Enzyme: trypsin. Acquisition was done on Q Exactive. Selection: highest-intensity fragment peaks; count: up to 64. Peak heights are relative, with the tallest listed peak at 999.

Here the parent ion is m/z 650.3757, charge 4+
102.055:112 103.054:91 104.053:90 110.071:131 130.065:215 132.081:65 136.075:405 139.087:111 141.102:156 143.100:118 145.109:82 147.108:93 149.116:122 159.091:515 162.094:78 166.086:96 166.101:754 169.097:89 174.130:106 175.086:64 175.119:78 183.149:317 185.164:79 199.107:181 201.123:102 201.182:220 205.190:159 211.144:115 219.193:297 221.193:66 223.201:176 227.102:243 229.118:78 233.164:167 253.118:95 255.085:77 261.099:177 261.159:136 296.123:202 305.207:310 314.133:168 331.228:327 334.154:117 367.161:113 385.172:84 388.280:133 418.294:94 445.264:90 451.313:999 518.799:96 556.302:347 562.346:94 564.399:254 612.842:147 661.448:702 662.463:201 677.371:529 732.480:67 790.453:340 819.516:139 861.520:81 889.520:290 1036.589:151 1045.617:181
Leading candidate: K(itraq8)EDLVFIFWAPESAPLK(itraq8)
Confidence: 0.95
PTMs: an iTRAQ 8-plex tag on K1 and an iTRAQ 8-plex tag on K17
Elemental formula: C111[13C]14H192N26[15N]2O31
Calculated monoisotopic mass: 2597.4719 Da
Precursor error: +0.7 ppm
Bonds covered: 11 of 16
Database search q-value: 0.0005
Measured neutral mass: 2597.474 Da
Stretches of unproven order: K1-E2, I7-A10, P11-E12
Peak assignments: 451.313 [y_1]; 661.448 [y_3]; 677.371 [b_3]; 159.091 [immonium W]; 790.453 [b_4]; 331.228 [y_3^2+]; 889.520 [b_5]; 564.399 [y_2]; 296.123 [int PES-18]; 1045.617 [y_7]; 314.133 [int PES]; 1036.589 [b_6]; 819.516 [y_5]; 102.055 [immonium E]; 518.799 [b_6^2+]; 562.346 [b_2]; 445.264 [b_5^2+]; 732.480 [y_4]